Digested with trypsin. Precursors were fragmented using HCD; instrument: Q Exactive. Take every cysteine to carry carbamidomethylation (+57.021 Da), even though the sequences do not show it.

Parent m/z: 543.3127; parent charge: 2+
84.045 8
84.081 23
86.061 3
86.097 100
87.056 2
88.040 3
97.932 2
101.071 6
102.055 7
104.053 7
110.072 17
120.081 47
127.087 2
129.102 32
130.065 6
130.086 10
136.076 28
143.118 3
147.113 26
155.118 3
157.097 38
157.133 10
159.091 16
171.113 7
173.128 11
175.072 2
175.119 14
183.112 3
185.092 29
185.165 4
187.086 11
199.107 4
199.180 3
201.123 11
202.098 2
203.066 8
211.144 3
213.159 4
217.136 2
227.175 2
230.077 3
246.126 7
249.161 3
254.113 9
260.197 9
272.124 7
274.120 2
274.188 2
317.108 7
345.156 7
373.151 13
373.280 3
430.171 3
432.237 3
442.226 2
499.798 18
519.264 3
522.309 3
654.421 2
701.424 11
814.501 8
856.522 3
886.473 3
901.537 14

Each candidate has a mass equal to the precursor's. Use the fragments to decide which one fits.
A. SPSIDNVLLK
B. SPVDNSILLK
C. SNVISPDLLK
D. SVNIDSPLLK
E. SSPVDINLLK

SPSIDNVLLK, choice A. Matched b and y ion counts: 9 for A, 6 for B, 4 for C, 4 for D and 7 for E.

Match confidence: near certain, 99%
Fragment annotation: 147.113 -> y1, 260.197 -> y2, 373.280 -> y3, 701.424 -> y6, 814.501 -> y7, 901.537 -> y8, 499.798 -> y9 2+, 185.092 -> b2, 272.124 -> b3, 129.102 -> y1-H2O, 130.086 -> y1-NH3, 254.113 -> b3-H2O, 157.097 -> a2, 173.128 -> internal SI-CO, 183.112 -> internal SI-H2O, 185.165 -> internal VL-CO, 199.180 -> internal LL-CO, 201.123 -> internal SI, 213.159 -> internal VL, 227.175 -> internal LL, 230.077 -> internal DN, 84.081 -> Imm-K-NH3, 86.097 -> Imm-L/I, 87.056 -> Imm-N, 88.040 -> Imm-D